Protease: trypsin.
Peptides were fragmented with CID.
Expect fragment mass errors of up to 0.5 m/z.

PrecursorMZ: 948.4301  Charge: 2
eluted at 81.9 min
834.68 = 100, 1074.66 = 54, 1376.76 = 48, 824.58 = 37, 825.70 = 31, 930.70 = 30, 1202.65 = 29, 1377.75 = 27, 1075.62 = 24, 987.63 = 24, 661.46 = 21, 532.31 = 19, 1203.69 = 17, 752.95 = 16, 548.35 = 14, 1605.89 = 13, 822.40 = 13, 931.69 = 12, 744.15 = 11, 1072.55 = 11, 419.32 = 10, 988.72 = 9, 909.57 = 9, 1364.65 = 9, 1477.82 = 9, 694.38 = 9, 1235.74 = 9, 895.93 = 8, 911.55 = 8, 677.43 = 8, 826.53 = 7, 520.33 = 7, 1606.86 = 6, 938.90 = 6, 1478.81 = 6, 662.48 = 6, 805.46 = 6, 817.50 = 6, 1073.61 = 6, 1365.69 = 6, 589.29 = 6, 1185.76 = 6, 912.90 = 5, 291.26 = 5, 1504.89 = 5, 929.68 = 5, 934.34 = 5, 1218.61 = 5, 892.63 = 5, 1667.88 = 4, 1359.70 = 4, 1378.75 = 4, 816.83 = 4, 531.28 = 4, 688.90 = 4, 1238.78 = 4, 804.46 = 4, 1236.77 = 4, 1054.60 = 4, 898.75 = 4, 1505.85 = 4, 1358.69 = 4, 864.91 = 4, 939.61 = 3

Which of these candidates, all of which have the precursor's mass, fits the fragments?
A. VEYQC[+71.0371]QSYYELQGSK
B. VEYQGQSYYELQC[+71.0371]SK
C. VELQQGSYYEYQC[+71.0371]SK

A, that is, VEYQC[+71.0371]QSYYELQGSK. In terms of matched b and y ions, the counts are 24 for A, 8 for B and 3 for C.

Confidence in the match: 90%
Assigned peaks: [(291.26, "y3"), (419.32, "y4"), (532.31, "y5"), (661.46, "y6"), (824.58, "y7"), (987.63, "y8"), (1074.66, "y9"), (1202.65, "y10"), (1376.76, "y11"), (688.90, "y11^2+"), (1504.89, "y12"), (752.95, "y12^2+"), (1667.88, "y13"), (834.68, "y13^2+"), (520.33, "b4"), (694.38, "b5"), (822.40, "b6"), (909.57, "b7"), (1072.55, "b8"), (1235.74, "b9"), (1364.65, "b10"), (1477.82, "b11"), (1605.89, "b12"), (1185.76, "y10-17"), (1358.69, "y11-18"), (1359.70, "y11-17"), (744.15, "y12-18^2+"), (677.43, "b5-17"), (804.46, "b6-18"), (805.46, "b6-17"), (1054.60, "b8-18"), (1218.61, "b9-17"), (939.61, "parent-18^2+"), (662.48, "y6 M+1"), (988.72, "y8 M+1"), (1073.61, "b8 M+1"), (1075.62, "y9 M+1"), (1203.69, "y10 M+1"), (1236.77, "b9 M+1"), (1365.69, "b10 M+1"), (1377.75, "y11 M+1"), (1478.81, "b11 M+1"), (1505.85, "y12 M+1"), (1606.86, "b12 M+1")]